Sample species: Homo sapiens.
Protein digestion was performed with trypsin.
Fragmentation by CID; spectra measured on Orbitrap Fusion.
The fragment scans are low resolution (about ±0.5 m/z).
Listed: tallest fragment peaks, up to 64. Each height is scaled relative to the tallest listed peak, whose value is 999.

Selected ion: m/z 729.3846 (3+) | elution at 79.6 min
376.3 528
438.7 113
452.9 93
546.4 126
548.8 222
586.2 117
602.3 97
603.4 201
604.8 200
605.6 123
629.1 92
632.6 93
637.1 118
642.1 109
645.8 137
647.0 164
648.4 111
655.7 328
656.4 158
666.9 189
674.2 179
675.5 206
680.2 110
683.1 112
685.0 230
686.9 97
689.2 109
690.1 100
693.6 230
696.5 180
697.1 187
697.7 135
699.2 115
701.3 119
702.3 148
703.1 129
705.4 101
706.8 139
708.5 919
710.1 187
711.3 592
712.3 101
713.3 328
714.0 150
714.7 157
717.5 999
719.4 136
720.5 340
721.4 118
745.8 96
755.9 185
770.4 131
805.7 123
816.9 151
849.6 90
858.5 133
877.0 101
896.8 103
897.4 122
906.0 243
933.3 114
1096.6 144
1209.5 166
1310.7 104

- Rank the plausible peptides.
  (tmt)-FNPETDYLTGTDGK(ac)K(tmt)
How sure: almost certain

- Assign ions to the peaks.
  y1+ at 376.3; y2+ at 546.4; b7++ at 548.8; y3+ at 603.4; b8++ at 605.6; b9-H2O++ at 647.0; b9++ at 655.7; y10++ at 685.0; b4+ at 717.5; y6-H2O+ at 858.5; b6+ at 933.3; b7+ at 1096.6; b8+ at 1209.5; b9+ at 1310.7

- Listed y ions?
  y1, y2, y3 and y10.

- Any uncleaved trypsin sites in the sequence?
  Count: 0.

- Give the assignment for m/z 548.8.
  The m/z 548.8 peak is b7++, meaning the first 7 residues (FNPETDY), charge 2+.

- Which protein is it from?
  Aconitate hydratase, mitochondrial (ACO2, Q99798), residues 507 to 521.